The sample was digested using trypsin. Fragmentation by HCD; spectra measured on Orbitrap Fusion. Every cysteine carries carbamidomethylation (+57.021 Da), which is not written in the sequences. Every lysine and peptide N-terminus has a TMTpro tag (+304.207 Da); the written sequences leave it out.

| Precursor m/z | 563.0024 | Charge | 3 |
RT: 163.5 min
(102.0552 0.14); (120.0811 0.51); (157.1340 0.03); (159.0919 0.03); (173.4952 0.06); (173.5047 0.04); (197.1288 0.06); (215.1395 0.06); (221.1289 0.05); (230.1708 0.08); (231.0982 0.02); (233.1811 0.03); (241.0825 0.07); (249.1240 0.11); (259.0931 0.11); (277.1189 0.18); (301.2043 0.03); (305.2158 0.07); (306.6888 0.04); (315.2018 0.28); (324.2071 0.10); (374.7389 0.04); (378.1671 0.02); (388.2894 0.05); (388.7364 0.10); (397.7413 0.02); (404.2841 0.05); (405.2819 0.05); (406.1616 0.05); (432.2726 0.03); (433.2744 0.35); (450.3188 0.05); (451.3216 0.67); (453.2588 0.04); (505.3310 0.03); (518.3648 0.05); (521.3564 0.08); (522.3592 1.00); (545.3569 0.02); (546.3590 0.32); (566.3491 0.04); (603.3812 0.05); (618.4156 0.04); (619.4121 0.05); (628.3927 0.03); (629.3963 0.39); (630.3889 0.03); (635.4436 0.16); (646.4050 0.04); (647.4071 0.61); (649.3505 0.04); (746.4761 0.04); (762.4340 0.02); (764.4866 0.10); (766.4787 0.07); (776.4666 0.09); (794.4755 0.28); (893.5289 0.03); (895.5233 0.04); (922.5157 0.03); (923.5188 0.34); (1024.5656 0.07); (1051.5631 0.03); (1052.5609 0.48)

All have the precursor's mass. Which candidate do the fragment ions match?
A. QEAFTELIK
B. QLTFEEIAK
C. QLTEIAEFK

Answer: B (QLTFEEIAK). b and y ions matched in the spectrum: 2 for A, 11 for B and 4 for C.

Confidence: confident
Annotation:
102.0552: imm E
120.0811: imm F
197.1288: LT-H2O internal
215.1395: LT internal
221.1289: TF-CO internal
231.0982: EE-CO internal
241.0825: EE-H2O internal
249.1240: TF internal
259.0931: EE internal
277.1189: FE internal
305.2158: cleaved tag
378.1671: TFE internal
405.2819: a1
406.1616: FEE internal
433.2744: b1
451.3216: y1
505.3310: y2-NH3
518.3648: a2
522.3592: y2
546.3590: b2
618.4156: y3-NH3
619.4121: a3
629.3963: b3-H2O
635.4436: y3
647.4071: b3
746.4761: y4-H2O
764.4866: y4
766.4787: a4
776.4666: b4-H2O
794.4755: b4
893.5289: y5
895.5233: a5
923.5188: b5
1024.5656: a6
1052.5609: b6